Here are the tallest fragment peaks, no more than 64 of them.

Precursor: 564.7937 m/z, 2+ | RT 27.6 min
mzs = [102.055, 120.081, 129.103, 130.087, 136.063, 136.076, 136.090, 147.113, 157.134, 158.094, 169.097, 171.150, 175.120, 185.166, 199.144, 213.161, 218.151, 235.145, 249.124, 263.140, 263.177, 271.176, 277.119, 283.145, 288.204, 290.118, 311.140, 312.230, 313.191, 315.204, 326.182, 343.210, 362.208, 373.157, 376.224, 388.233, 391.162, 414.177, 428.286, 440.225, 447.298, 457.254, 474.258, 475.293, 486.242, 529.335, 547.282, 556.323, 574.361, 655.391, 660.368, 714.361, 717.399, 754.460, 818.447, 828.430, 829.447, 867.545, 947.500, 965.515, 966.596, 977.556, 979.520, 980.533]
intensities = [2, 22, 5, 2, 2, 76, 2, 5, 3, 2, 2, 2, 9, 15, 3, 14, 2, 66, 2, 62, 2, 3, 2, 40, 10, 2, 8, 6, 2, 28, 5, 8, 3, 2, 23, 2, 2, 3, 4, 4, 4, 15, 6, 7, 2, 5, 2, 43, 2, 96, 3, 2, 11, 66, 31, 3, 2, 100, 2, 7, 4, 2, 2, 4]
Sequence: YFTGMTLPAK (secure)
Mods: none | Molecular formula: C53H81N11O14S | Matched intensity: 29% | Neutral mass: 1127.573 Da | Residues the ladder does not order: G4-M5
Labelled peaks: {"136.08": "Y immonium", "283.15": "a2", "818.45": "y8", "315.20": "y3", "120.08": "F immonium", "717.40": "y7", "311.14": "b2", "965.52": "y9", "474.26": "y9-H2O++", "129.10": "y1-H2O", "147.11": "y1", "529.34": "y5", "428.29": "y4", "290.12": "internal-TGM", "130.09": "y1-NH3", "218.15": "y2", "947.50": "y9-H2O"}

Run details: The specimen is from Desulfofundulus sp. TPOSR. Sample conditions: strain: TPOSR (DSM 110707); genome: GCF_011393055.1; material: cells; treatment: lactate (20 mM) as electron donor; time: mid-exponential phase. Proteolysis was carried out with trypsin. For these measurements the instrument was Orbitrap Exploris 480 and fragmentation was done by HCD.